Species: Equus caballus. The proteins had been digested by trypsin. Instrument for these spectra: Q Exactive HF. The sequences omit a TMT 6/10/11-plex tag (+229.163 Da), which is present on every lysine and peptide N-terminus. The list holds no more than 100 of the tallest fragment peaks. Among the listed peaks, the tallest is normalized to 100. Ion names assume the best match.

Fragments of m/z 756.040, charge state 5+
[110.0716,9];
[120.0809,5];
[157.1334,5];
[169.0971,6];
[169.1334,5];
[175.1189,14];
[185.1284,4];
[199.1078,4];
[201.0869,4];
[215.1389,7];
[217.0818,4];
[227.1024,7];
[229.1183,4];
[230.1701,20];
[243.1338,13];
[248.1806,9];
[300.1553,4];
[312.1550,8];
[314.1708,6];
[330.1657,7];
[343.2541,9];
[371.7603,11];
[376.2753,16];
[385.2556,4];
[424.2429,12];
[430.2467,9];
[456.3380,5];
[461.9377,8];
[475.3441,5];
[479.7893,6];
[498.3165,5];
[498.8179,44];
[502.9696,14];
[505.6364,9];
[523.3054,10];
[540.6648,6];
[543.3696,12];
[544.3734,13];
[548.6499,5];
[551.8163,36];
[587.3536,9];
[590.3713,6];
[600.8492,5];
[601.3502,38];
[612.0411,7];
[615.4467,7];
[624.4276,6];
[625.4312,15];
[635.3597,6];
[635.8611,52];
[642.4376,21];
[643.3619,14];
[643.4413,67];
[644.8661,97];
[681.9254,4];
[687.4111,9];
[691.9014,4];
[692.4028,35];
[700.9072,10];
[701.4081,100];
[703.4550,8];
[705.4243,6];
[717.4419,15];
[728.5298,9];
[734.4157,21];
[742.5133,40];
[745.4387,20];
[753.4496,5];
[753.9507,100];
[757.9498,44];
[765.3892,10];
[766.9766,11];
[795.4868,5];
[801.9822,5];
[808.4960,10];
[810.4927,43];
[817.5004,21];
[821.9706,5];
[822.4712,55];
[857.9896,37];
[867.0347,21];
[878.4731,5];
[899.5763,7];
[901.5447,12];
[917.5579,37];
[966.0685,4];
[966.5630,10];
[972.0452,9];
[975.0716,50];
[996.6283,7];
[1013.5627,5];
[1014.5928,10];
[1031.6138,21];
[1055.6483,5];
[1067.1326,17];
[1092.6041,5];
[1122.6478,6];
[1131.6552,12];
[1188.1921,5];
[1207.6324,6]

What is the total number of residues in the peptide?
Number of residues: 29.

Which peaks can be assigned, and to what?
y1 +R = 175.1189; y3 +PL = 385.2556; y4 +K = 742.5133; y4(2+) = 371.7603; y7 +PTD = 1055.6483; y10(2+) +PTR = 705.4243; y11(2+) +P = 753.9507; y11(3+) = 502.9696; y12(2+) +L = 810.4927; y12(3+) = 540.6648; y13(2+) +I = 867.0347; y14(2+) +T = 917.5579; y14(3+) = 612.0411; y15(2+) +D = 975.0716; y16(2+) +L = 1031.6138; y17(2+) +A = 1067.1326; y18(2+) +E = 1131.6552; y19(2+) +L = 1188.1921; b5(2+) = 479.7893; b6(2+) +S = 523.3054; b7(2+) +G = 551.8163; b8(2+) +V = 601.3502; b9(2+) +S = 644.8661; b10(2+) +L = 701.4081; b11(2+) +L = 757.9498; b12(2+) +E = 822.4712; b13(2+) +A = 857.9896; b15(2+) +LD = 972.0452; y11-NH3(2+) = 745.4387; y12-NH3(2+) = 801.9822; y15-H2O(2+) = 966.0685; y15-NH3(2+) = 966.5630; y18-H2O(2+) = 1122.6478; b9-H2O(2+) = 635.8611; b10-H2O(2+) = 692.4028; b16-H2O(2+) = 1013.5627; int AL-CO = 157.1334; int AL = 185.1284; int PT = 199.1078; int EA = 201.0869; int TI = 215.1389; int DT = 217.0818; int LD = 229.1183; int LE = 243.1338; int ALD = 300.1553; int LDT-H2O = 312.1550; int LEA = 314.1708; int LDT = 330.1657; cleaved tag = 230.1701

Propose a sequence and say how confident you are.
1) KEGNASGVSLLEALDTILPPTRPTDKPLR [0.99]
Likely interfering peptide: GVAGALRPLVQAAVTPAPEPPVLDVK, 4+, precursor 756.70. Ions: y1 = 376.2753; y2 = 475.3441; y3 = 590.3713; y4 = 703.4550; y6 = 899.5763; y7 = 996.6283